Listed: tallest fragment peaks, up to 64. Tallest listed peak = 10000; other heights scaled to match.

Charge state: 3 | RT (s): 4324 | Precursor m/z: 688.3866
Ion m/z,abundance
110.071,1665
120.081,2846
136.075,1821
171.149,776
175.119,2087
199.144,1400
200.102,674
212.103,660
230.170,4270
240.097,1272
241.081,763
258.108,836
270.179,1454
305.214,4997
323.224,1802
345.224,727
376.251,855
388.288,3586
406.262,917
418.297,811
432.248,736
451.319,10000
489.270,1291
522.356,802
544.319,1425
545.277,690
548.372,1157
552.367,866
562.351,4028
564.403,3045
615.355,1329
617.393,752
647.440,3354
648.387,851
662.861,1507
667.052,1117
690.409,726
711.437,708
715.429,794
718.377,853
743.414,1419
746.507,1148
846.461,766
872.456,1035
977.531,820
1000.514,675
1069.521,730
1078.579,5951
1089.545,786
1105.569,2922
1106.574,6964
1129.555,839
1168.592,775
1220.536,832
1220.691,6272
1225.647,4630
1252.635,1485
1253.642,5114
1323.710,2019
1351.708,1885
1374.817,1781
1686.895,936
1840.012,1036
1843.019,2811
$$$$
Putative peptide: (+304.21)-RTTAENEFVM(+15.99)LK(+304.21)
Reliability: firm
Modified residues: a TMTpro tag on the N-terminus, oxidation on M10 and a TMTpro tag on K12
Elemental formula: C78[13C]14H153N19[15N]4O27S
Theoretical neutral mass: 2062.1378 Da
Intensity explained: 44%
Backbone bonds with an ion: 7 of 11
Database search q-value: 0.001
What each peak is:
451.319	y1
564.403	y2
711.437	y3
432.248	b5^2+
977.531	b6
489.270	b6^2+
1106.574	b7
1253.642	b8
647.440	y3-CH4SO
746.507	y4-CH4SO
846.461	b5-NH3
1089.545	b7-NH3
545.277	b7-NH3^2+
1078.579	a7
1225.647	a8
667.052	precursor-CH4SO^3+
120.081	imm F
305.214	whole tag

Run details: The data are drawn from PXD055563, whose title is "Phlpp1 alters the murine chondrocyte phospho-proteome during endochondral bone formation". The origin of the sample is Mus musculus. The sample: material: chondrocytes; extract: total protein (unenriched); fraction: 04. Protease for the digest: trypsin. The mass spectrometer was Orbitrap Fusion Lumos.